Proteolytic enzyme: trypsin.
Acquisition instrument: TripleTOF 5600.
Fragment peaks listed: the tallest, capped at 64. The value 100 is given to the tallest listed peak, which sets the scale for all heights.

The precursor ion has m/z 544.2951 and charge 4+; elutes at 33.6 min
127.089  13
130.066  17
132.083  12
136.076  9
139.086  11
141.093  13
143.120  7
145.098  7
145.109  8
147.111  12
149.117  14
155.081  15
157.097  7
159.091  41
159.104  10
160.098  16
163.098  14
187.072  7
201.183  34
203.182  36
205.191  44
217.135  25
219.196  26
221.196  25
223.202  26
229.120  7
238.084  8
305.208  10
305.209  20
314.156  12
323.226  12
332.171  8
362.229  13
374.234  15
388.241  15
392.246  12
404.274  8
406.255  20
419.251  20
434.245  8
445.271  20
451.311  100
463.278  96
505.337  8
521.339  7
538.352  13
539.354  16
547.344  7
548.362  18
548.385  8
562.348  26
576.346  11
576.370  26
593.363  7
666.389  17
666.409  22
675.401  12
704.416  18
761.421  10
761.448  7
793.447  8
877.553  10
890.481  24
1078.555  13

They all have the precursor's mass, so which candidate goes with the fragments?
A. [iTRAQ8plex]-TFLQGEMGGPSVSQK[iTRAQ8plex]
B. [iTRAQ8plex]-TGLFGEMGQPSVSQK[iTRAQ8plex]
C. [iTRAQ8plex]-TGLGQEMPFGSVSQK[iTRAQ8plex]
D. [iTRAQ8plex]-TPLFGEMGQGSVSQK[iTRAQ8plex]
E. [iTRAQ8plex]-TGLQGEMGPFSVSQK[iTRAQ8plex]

Answer: E

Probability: 0.99
Matched peaks: 451.311 y1 +K[iTRAQ8plex] | 666.409 y3 +SQ | 406.255 b1 +[iTRAQ8plex]-T | 463.278 b2 +G | 576.370 b3 +L | 704.416 b4 +Q | 761.448 b5 +G | 890.481 b6 +E | 1078.555 b8 +MG | 562.348 y2-NH3 | 374.234 y4-H2O(2+) | 445.271 b2-H2O | 548.362 a3 | 305.209 tag ion